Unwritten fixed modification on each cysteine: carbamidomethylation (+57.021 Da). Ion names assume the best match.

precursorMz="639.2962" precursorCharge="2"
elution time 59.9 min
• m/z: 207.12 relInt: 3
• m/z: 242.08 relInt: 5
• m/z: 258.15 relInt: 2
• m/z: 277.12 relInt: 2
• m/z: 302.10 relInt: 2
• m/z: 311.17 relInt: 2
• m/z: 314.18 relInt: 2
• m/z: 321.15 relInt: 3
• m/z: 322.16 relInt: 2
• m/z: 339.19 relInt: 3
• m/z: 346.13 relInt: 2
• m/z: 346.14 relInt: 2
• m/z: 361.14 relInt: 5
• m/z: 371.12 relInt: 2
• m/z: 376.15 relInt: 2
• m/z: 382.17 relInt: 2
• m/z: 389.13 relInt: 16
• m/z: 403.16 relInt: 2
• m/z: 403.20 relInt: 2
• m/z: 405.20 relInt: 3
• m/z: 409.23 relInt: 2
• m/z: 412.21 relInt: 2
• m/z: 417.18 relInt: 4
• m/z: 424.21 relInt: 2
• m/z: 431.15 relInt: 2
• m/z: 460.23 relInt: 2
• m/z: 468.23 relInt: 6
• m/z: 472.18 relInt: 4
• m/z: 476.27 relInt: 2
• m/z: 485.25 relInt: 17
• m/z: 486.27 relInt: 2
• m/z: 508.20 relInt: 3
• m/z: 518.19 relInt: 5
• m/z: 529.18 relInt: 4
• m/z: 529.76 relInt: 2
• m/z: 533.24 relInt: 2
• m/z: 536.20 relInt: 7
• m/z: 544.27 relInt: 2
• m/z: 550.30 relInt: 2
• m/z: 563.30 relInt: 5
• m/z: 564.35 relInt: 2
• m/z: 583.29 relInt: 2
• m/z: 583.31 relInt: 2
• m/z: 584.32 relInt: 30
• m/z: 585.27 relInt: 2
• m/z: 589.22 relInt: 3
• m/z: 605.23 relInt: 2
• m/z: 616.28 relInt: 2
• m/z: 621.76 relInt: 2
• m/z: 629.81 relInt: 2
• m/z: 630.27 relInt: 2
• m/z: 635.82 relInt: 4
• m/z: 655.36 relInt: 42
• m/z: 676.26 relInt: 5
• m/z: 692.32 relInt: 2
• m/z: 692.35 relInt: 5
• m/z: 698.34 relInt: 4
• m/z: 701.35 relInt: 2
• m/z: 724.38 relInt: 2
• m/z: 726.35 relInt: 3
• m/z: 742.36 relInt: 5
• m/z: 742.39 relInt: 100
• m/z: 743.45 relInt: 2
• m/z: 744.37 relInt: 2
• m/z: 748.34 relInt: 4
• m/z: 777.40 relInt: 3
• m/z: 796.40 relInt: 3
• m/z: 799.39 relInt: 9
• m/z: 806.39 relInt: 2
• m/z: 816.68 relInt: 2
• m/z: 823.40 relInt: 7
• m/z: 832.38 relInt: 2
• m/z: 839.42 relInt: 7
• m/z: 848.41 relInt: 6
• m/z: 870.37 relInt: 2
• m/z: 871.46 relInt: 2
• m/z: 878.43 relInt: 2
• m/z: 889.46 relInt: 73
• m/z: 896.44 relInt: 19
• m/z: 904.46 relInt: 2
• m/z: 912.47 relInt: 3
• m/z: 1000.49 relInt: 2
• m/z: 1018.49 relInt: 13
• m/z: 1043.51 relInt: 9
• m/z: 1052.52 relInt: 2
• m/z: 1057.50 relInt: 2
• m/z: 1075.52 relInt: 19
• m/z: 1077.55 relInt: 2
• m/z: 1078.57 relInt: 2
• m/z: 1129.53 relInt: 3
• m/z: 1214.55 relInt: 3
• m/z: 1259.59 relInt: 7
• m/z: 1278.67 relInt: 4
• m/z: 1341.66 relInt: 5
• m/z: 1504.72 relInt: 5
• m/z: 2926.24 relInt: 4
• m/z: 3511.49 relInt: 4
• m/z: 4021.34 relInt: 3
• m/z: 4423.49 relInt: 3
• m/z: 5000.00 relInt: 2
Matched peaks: 242.08 [b3-H2O]; 321.15 [y2-NH3]; 361.14 [a4]; 371.12 [b4-H2O]; 389.13 [b4]; 485.25 [y3]; 508.20 [a5]; 518.19 [b5-H2O]; 536.20 [b5]; 584.32 [y4]; 605.23 [b6-H2O]; 655.36 [y5]; 676.26 [b7-H2O]; 724.38 [y6-H2O]; 742.39 [y6]; 871.46 [y7-H2O]; 889.46 [y7]; 1000.49 [y8-H2O]; 1018.49 [y8]; 1057.50 [y9-H2O]; 1075.52 [y9]
Peptide candidates:
1) DSGEFSAVFYR [0.99]
Modified residues: none
Calculated monoisotopic mass: 1276.5724 Da
Explained intensity: 59%
Backbone bonds with an ion: 7 of 10
Precursor neutral mass: 1276.578 Da

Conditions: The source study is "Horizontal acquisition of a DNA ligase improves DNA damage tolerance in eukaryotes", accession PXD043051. The sample comes from Adineta vaga. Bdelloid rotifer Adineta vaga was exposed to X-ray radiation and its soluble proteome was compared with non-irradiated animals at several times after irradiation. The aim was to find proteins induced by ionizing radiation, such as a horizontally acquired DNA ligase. Conditions of this sample: material: whole animal soluble protein extract. Peptides were produced with trypsin as the protease. Instrument for these spectra: timsTOF Pro.